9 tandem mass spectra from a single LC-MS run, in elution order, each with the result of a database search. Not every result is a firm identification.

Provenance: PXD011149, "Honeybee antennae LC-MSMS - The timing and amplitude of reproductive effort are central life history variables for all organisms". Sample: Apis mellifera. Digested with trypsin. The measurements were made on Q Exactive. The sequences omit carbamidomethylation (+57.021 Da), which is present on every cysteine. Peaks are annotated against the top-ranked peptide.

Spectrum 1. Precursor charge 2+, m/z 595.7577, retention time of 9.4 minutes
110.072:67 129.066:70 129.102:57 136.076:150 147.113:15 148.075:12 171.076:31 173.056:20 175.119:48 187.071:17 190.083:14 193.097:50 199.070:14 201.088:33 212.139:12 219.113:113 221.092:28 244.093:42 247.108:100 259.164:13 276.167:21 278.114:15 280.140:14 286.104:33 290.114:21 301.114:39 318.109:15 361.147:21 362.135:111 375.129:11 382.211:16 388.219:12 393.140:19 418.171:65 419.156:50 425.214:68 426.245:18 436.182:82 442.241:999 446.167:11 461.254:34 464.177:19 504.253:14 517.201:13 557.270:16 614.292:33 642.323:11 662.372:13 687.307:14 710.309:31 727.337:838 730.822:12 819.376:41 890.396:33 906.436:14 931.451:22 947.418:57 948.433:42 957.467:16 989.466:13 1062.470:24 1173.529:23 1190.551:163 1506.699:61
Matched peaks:
y1 +R: 175.119
y4 +P(+15.99)GP: 442.241
y5 +D: 557.270
y6 +G: 614.292
y7 +P(+15.99): 727.337
y8 +Y: 890.396
y9 +G: 947.418
b2 +GA: 129.066
b3 +D: 244.093
b4 +G: 301.114
b5 +Y: 464.177
y4-NH3: 425.214
y7-NH3: 710.309
b5-H2O: 446.167
a5: 436.182
internal P(+15.99)G: 171.076
internal DG: 173.056
internal AD: 187.071
internal GY-CO: 193.097
internal GY: 221.092
internal P(+15.99)GD: 286.104
imm(Y): 136.076
Suggested sequence: GADGYP(+15.99)GDP(+15.99)GPR (70%)

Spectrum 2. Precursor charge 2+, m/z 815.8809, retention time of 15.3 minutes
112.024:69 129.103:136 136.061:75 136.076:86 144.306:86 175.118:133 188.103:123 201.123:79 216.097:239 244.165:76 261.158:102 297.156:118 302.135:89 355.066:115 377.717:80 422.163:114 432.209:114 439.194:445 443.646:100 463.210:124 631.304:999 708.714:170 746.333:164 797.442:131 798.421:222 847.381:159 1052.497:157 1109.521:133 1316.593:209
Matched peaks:
y2 +NK: 261.158
y4 +SN(+0.98): 463.210
y6 +PA: 631.304
y7 +D: 746.333
y8 +T: 847.381
y13: 1316.593
b2 +NT: 216.097
y1-H2O: 129.103
b3-H2O: 297.156
a2: 188.103
internal TV: 201.123
Suggested sequence: NTVTDGPVTDPASN(+0.98)NK (75%); or NTVTDGPVTDPASNN(+0.98)K (10%)

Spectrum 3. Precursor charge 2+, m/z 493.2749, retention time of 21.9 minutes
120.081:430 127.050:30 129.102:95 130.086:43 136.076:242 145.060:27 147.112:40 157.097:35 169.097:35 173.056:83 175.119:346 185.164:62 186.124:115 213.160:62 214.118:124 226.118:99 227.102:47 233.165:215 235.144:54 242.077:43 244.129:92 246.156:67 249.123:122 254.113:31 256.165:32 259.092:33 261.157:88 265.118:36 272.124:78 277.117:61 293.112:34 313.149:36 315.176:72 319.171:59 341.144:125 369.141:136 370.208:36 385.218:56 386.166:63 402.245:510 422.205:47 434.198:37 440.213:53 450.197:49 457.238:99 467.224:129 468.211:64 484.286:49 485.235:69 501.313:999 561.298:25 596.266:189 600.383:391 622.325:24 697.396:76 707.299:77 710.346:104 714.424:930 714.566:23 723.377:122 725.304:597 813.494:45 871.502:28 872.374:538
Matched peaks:
y1 +R: 175.119
y2 +A: 246.156
y4 +GV: 402.245
y5 +V: 501.313
y6 +V: 600.383
y7 +N: 714.424
y8 +V: 813.494
b2 +N(+0.98)G: 173.056
b3 +V: 272.124
b4 +N: 386.166
b5 +V: 485.235
y4-NH3: 385.218
y5-NH3: 484.286
y7-NH3: 697.396
b3-H2O: 254.113
b4-NH3: 369.141
b5-H2O: 467.224
b5-NH3: 468.211
a2: 145.060
a3: 244.129
a5: 457.238
internal GV-CO: 129.102
internal GV: 157.097
internal VN-CO: 186.124
internal VN: 214.118
internal VVG: 256.165
internal GVNV: 370.208
Suggested sequence: N(+0.98)GVNVVGVAR (90%)
PTMs: deamidation on N1; Precursor error: +0.0 ppm; Bonds covered: 7 of 9

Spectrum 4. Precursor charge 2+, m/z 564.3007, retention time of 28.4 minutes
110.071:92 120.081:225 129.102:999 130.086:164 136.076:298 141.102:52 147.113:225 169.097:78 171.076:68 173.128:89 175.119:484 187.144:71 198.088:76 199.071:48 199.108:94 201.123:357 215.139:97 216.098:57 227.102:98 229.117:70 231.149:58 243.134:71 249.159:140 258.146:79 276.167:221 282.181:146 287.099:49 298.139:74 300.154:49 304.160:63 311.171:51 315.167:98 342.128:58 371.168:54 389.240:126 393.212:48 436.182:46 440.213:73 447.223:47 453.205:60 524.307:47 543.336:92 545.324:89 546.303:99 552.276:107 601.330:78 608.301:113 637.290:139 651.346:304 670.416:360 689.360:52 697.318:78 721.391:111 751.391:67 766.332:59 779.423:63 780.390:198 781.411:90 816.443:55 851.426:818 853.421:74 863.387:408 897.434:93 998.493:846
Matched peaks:
y1 +R: 175.119
y3 +YD: 453.205
y4 +V: 552.276
y5 +V: 651.346
y6 +E: 780.390
y7 +A: 851.426
y8 +F: 998.493
b2 +KF: 276.167
y3-NH3: 436.182
internal AEV: 300.154
internal FAEV: 447.223
imm(F): 120.081
imm(Y): 136.076
Suggested sequence: KFAEVVYDR picked at isotope +1 (99%)
PTMs: none; Bonds covered: 7 of 8

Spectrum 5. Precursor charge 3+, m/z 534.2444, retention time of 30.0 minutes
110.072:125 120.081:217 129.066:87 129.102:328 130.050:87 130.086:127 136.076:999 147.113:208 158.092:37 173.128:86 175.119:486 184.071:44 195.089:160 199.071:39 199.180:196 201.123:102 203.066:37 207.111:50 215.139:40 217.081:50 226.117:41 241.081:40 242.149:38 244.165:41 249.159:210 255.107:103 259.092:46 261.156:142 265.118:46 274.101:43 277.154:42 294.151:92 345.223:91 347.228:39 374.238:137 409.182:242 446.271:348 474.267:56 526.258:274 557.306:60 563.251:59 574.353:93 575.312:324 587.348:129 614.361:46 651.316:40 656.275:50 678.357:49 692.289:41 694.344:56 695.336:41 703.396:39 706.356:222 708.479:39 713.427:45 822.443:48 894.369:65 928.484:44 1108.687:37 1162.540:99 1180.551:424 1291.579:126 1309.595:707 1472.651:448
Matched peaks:
y1 +R: 175.119
y4 +SAL: 446.271
y5 +E: 575.312
y6 +M: 706.356
b2 +GH: 195.089
b3 +V: 294.151
b4 +D: 409.182
b6 +PG: 563.251
b7 +E: 692.289
b9 +SD: 894.369
y1-NH3: 158.092
y5-H2O: 557.306
internal GES: 274.101
imm(H): 110.072
Suggested sequence: GHVDPGESDMESALR picked at isotope +1 (99%)
PTMs: none; Bonds covered: 9 of 14

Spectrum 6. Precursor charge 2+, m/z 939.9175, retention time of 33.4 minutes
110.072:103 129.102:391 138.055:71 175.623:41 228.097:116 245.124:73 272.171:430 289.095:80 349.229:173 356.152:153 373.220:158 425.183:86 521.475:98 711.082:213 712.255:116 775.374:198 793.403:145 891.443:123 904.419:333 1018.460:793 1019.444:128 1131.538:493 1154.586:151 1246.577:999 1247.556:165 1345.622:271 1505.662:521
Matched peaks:
y2 +PR: 272.171
y3 +T: 373.220
y6 +CEL: 775.374
y7 +E: 904.419
y8 +N: 1018.460
y9 +I: 1131.538
y10 +D: 1246.577
y11 +V: 1345.622
y12 +C: 1505.662
b3-H2O: 228.097
b4-H2O: 356.152
internal QC: 289.095
Suggested sequence: SGTQCVDINECELTPR (99%)
PTMs: only the fixed ones; Precursor error: -2.3 ppm; Bonds covered: 9 of 15

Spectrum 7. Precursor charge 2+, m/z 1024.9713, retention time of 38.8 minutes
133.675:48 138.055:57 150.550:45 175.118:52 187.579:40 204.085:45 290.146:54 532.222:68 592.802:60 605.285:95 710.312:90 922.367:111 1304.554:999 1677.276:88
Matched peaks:
y1 +R: 175.118
y2 +D: 290.146
y5 +SID: 605.285
y8 +SDD: 922.367
y12: 1304.554
Suggested sequence: ITDTDVVPVADSDDSIDDR picked at isotope +1 (90%)
PTMs: none; Bonds covered: 5 of 18

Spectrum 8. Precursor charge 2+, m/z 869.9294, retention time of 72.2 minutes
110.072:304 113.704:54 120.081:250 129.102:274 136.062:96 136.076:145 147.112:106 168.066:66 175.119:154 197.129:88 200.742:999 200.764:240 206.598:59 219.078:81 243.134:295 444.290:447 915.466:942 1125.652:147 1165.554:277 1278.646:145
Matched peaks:
y1 +R: 175.119
y4 +GIV: 444.290
y8: 915.466
y10 +SY: 1165.554
y11 +I: 1278.646
b2 +SM: 219.078
internal LE: 243.134
imm(Y): 136.076
Suggested sequence: SMLEISYPMQN(+0.98)GIVR (90%)
PTMs: deamidation on N11; Precursor error: +0.7 ppm; Bonds covered: 6 of 14

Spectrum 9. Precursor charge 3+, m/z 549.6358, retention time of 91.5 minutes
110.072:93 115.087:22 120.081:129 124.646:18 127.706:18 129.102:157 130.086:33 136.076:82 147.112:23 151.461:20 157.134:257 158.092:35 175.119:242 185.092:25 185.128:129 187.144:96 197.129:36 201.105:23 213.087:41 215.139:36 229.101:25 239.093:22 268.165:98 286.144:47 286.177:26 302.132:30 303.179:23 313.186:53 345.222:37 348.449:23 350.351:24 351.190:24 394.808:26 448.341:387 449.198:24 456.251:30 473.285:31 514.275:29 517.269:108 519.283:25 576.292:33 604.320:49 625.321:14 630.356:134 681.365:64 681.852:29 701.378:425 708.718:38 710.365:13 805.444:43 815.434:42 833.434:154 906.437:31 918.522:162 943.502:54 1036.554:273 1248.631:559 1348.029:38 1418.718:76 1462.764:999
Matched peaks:
y1 +R: 175.119
y3 +LG: 345.222
y4 +Q: 473.285
y5 +M: 604.320
y6 +P: 701.378
y6²⁺: 351.190
y10²⁺: 576.292
y11 +P: 1248.631
y12²⁺ +L: 681.365
y13 +T: 1462.764
b2 +AI: 185.128
b3 +T: 286.177
b8: 833.434
y1-NH3: 158.092
y4-NH3: 456.251
b3-H2O: 268.165
b8-H2O: 815.434
a2: 157.134
a8: 805.444
internal IT-CO: 187.144
internal IT-H2O: 197.129
internal PM-CO: 201.105
internal IT: 215.139
internal PM: 229.101
internal TLPD(+21.98): 449.198
Suggested sequence: AITLPDLSIPMQLGR plus a sodium ion in place of a proton (+21.982 Da), site not determined (90%)